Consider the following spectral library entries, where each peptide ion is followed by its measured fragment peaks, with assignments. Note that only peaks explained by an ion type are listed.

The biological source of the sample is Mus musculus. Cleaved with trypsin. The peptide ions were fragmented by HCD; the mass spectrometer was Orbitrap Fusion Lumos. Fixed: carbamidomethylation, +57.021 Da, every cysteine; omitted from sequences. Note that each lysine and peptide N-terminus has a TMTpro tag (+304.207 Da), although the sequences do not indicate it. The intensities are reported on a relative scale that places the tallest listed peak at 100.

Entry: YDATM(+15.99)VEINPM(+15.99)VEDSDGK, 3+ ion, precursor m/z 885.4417
508.343 (100) y2
583.307 (80) b2
710.402 (70) y4
902.427 (70) b5
1233.629 (69) y9-CH4SO
825.430 (66) y5
737.381 (55) b4-H2O
755.391 (53) b4
1066.538 (53) b7-CH4SO
654.343 (46) b3
838.427 (38) b5-CH4SO
954.470 (35) y6
1053.538 (34) y7
468.280 (34) b1
451.322 (31) y1
1293.667 (28) b9-CH4SO
1001.497 (27) b6
440.283 (26) a1
305.215 (24) intact tag
937.496 (23) b6-CH4SO
623.371 (23) y3
555.311 (18) a2
1179.620 (15) b8-CH4SO
936.464 (14) y6-H2O
1357.673 (13) b9
1347.671 (12) y10-CH4SO
727.395 (10) a4
973.502 (8) a6
136.076 (6) immonium Y
102.055 (6) immonium E
ID confidence: fairly confident

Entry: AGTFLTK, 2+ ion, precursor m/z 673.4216
451.320 (100) y1
552.369 (74) y2
794.474 (67) b5
681.390 (65) b4
305.215 (62) intact tag
376.252 (59) b1
534.321 (51) b3
970.591 (46) y6
665.455 (36) y3
812.525 (34) y4
895.522 (33) b6
348.257 (26) a1
653.397 (20) a4
120.081 (20) immonium F
433.274 (19) b2
766.484 (13) a5
664.416 (13) parent-H2O 2+
506.327 (11) a3
663.381 (10) b4-H2O
877.517 (8) b6-H2O
516.311 (8) b3-H2O
867.527 (7) a6
534.362 (5) y2-H2O
398.249 (4) y4-NH3 2+
952.580 (3) y6-H2O
ID confidence: confident